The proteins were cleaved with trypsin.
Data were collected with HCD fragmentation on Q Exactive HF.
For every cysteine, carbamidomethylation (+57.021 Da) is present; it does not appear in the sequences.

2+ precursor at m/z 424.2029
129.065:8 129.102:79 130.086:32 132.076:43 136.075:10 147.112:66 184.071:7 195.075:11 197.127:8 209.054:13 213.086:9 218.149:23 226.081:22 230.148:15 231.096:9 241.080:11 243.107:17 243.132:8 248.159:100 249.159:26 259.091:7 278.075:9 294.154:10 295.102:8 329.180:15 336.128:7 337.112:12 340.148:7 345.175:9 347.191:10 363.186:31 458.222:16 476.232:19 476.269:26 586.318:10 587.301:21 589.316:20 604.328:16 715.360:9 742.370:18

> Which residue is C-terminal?
Lysine [K].

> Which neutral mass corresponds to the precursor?
The calculation (m/z − 1.00728) × 2 returns 846.391 Da.

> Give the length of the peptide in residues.
Number of residues: 7.

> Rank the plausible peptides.
EELEEAK
ID confidence: 99%

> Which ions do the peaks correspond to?
129.102 -> y1-H2O; 147.112 -> y1; 130.086 -> y1-NH3; 218.149 -> y2; 589.316 -> y5; 476.232 -> y4; 458.222 -> y4-H2O; 329.180 -> y3-H2O; 241.080 -> b2-H2O; 347.191 -> y3; 231.096 -> a2; 259.091 -> b2

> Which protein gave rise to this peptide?
Myosin-2 (Myh2, G3UW82), residues 1391 to 1397; it is shared, with other genes numbering 8.

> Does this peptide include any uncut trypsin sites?
Zero.